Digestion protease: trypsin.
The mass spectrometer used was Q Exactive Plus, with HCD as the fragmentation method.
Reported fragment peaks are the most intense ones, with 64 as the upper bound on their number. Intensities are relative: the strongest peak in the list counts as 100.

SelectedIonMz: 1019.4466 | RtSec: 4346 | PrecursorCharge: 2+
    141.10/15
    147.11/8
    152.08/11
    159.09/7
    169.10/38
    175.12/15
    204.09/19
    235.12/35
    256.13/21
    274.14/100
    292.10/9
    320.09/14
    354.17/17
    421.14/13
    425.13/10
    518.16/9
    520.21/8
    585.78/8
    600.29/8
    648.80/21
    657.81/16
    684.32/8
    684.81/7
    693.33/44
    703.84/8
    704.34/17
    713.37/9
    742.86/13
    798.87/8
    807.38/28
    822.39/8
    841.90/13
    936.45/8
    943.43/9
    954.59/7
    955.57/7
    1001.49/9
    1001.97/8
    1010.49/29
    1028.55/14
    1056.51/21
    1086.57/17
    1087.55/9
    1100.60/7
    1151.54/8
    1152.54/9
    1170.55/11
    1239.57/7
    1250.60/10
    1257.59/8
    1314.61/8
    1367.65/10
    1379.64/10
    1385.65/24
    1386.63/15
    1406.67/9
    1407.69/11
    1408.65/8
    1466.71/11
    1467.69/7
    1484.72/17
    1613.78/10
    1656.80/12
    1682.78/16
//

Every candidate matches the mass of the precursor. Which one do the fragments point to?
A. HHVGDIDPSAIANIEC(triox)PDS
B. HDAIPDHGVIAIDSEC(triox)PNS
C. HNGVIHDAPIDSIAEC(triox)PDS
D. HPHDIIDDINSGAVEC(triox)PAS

D, that is, HPHDIIDDINSGAVEC(triox)PAS.

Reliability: 0.90
Peak labels: y3 = 274.14, y4 = 425.13, b2 = 235.12, b5 = 600.29, b6 = 713.37, b8 = 943.43, b9 = 1056.51, b10 = 1170.55, b10 2+ = 585.78, b11 = 1257.59, b12 = 1314.61, b12 2+ = 657.81, b13 = 1385.65, b13 2+ = 693.33, b14 = 1484.72, b14 2+ = 742.86, b15 = 1613.78, b15 2+ = 807.38, y3-H2O = 256.13, b3-H2O = 354.17, b10-H2O = 1152.54, b11-H2O = 1239.57, b12-H2O 2+ = 648.80, b13-H2O = 1367.65, b13-H2O 2+ = 684.32, b13-NH3 2+ = 684.81, b14-H2O = 1466.71, b14-NH3 = 1467.69, b15-NH3 2+ = 798.87, internal PA-CO = 141.10, internal PA = 169.10, internal C(triox)PA = 320.09